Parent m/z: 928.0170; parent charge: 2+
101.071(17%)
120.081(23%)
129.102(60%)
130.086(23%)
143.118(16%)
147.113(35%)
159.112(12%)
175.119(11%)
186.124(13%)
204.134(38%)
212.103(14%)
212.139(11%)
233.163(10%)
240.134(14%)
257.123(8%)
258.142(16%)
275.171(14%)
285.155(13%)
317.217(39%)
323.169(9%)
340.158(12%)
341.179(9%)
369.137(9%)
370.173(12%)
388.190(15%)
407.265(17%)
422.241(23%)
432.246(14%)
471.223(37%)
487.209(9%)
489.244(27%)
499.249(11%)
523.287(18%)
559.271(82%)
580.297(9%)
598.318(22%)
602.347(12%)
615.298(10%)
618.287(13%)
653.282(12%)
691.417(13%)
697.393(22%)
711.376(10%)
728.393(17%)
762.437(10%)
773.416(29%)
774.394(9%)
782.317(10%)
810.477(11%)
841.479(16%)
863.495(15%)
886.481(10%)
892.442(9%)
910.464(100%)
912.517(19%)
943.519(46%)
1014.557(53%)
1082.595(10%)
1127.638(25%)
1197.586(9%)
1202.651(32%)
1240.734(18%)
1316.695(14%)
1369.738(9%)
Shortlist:
* KTQQELLAGLGNLGDLGK | 99%
Modifications: none
Formula: C80H139N23O27
Explained intensity: 41%
Backbone bonds with an ion: 10 of 17
Neutral mass: 1854.019 Da
Stretches of unproven order: K1-E5, G9-L10, G11-N12, L13-G14
Marked peaks:
- imm Q, 101.07
- y(1)-H2O, 129.10
- y(1)-NH3, 130.09
- y(1), 147.11
- y(2)-H2O, 186.12
- y(2), 204.13
- b(2)-H2O, 212.14
- LGN internal, 285.16
- y(3), 317.22
- b(3)-NH3, 341.18
- y(4), 432.25
- QQEL internal, 499.25
- y(6), 602.35
- b(6)-NH3, 711.38
- b(6), 728.39
- y(8), 773.42
- b(7), 841.48
- b(8), 912.52
- y(10), 943.52
- y(11), 1014.56
- y(12), 1127.64
- y(13), 1240.73

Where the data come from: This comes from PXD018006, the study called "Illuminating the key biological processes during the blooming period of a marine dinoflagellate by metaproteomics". The sample material stems from Prorocentrum donghaiense. Recorded for this sample: material: cells (field phytoplankton); setting: coastal sea, dinoflagellate bloom area; extract: tryptic peptides, high-pH reversed-phase fraction. Proteolysis: trypsin. The instrument in this experiment was Q Exactive HF; ions were fragmented by HCD.